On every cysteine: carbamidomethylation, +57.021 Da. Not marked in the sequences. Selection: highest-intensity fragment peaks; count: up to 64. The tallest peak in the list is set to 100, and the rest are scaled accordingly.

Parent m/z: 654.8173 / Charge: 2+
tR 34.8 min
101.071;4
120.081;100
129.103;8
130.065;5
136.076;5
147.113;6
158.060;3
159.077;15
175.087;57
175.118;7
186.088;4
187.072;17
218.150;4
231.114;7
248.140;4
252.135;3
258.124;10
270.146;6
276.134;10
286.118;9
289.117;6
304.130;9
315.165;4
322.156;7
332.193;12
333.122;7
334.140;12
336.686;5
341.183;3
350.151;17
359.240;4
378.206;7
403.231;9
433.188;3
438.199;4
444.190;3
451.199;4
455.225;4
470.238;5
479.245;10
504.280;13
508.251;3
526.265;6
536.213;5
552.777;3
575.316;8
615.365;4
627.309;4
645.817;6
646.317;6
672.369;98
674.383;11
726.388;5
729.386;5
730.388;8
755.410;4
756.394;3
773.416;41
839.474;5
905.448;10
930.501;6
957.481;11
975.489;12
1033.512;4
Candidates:
1. DAFW(+15.99)TPATANAK (confidence 0.90)
Modifications: oxidation on W4
Calculated monoisotopic mass: 1307.6146 Da
Error: +4.1 ppm
Intensity explained: 72%
Bond coverage: 10 of 11
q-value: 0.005
Precursor neutral mass: 1307.620 Da
Residues whose order the peaks leave open: D1-A2
Labelled peaks: 120.08 immonium F; 129.10 y(1)-H2O; 147.11 y(1); 159.08 a(2); 186.09 int AN; 187.07 b(2); 218.15 y(2); 252.14 int TPA-H2O; 270.15 int TPA; 276.13 int W(+15.99)T-CO; 286.12 int W(+15.99)T-H2O; 304.13 int W(+15.99)T; 315.17 y(3)-NH3; 322.16 int FW(+15.99)-CO; 332.19 y(3); 334.14 b(3); 336.69 y(7)^2; 341.18 int PATA; 350.15 int FW(+15.99); 378.21 y(8)-H2O^2; 403.23 y(4); 433.19 int FW(+15.99)T-H2O; 451.20 int FW(+15.99)T; 455.23 int PATAN; 479.25 y(9)-H2O^2; 504.28 y(5); 526.27 int PATANA; 536.21 b(4); 552.78 y(10)-H2O^2; 575.32 y(6); 645.82 p-H2O^2; 646.32 p-H2O^2 isotope; 672.37 y(7); 755.41 y(8)-H2O; 756.39 y(8)-NH3; 773.42 y(8); 957.48 y(9)-H2O; 975.49 y(9)

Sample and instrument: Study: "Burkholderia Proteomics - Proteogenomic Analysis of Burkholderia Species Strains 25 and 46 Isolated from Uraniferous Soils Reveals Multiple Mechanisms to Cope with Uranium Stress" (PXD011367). Organism(s): Burkholderia sp. H5.7(2011). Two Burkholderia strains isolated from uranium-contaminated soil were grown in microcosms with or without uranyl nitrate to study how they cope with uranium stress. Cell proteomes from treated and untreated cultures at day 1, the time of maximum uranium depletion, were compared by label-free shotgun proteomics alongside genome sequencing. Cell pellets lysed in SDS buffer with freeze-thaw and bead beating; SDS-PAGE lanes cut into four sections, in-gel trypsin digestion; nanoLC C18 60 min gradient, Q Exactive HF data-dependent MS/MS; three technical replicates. Digestion of the proteins employed trypsin.